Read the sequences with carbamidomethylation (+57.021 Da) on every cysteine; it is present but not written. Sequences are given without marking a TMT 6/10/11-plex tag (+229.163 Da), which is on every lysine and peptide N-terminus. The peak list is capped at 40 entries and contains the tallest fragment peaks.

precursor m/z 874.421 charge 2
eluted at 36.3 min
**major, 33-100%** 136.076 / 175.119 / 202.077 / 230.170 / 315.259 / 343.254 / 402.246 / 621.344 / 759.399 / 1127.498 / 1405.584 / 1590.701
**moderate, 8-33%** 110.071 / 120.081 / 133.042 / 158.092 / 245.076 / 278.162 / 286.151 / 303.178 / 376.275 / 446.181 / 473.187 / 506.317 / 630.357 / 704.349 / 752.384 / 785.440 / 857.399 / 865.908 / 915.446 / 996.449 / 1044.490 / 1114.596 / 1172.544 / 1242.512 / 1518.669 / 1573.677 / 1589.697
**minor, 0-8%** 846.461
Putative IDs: {"IYDMYEQICGAR": "99%"}
Modifications: only the fixed ones | Intensity explained: 59% | Order not fixed by the main ion series: I8-C9, G10-A11
Peak assignments: C(cam) immonium 133.04, Y immonium 136.08, y1-NH3 158.09, y1 175.12, tag ion 230.17, y3-NH3 286.15, y3 303.18, a1 315.26, b1 343.25, y4-NH3 446.18, b2 506.32, b3 621.34, y6 704.35, b4 752.38, parent-NH3(2+) 865.91, b5 915.45, y8 996.45, b6 1044.49, y9 1127.50, b7 1172.54, y10 1242.51, y11 1405.58

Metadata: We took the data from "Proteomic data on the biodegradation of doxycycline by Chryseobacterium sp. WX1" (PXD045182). The sample was taken from Chryseobacterium sp. P567. Experimental condition: strain: WX1; material: cells; time: 24 h; medium: doxycycline degradation medium. Proteins were cut into peptides with trypsin. Setup: Orbitrap Exploris 480, HCD.